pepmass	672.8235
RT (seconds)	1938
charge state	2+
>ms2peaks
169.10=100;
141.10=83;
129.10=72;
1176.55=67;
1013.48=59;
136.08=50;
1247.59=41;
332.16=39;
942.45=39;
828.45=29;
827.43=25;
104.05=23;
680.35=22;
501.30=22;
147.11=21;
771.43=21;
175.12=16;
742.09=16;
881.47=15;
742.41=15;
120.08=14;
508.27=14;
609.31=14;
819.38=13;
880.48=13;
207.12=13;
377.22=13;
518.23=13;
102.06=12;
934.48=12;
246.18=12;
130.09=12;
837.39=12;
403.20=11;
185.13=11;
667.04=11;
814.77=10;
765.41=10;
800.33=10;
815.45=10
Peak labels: 147.11 = y1 +K, 246.18 = y2 +V, 377.22 = y3 +M, 508.27 = y4 +M, 609.31 = y5 +T, 680.35 = y6 +A, 827.43 = y7 +F, 942.45 = y8 +D, 1013.48 = y9 +A, 1176.55 = y10 +Y, 1247.59 = y11 +A, 169.10 = b2 +PA, 332.16 = b3 +Y, 403.20 = b4 +A, 518.23 = b5 +D, 837.39 = b8 +FAT, 129.10 = y1-H2O, 130.09 = y1-NH3, 819.38 = b8-H2O, 141.10 = a2, 104.05 = Imm-M, 120.08 = Imm-F, 136.08 = Imm-Y
Proposed peptide: PAYADFATMMVK [very high]
PTMs: none
Elemental formula: C61H93N13O17S2
Theoretical neutral mass: 1343.6254 Da
Intensity explained: 76%
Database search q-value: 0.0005
Peptide ends: one end was not made by the enzyme

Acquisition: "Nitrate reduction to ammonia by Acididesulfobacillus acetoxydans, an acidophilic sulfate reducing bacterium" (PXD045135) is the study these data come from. The biological source of the sample is Acididesulfobacillus acetoxydans. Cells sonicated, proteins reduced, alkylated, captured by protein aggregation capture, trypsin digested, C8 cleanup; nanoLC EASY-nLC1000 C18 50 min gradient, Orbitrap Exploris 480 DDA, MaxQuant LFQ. Enzyme used for proteolysis: trypsin. Setup: Orbitrap Exploris 480, HCD.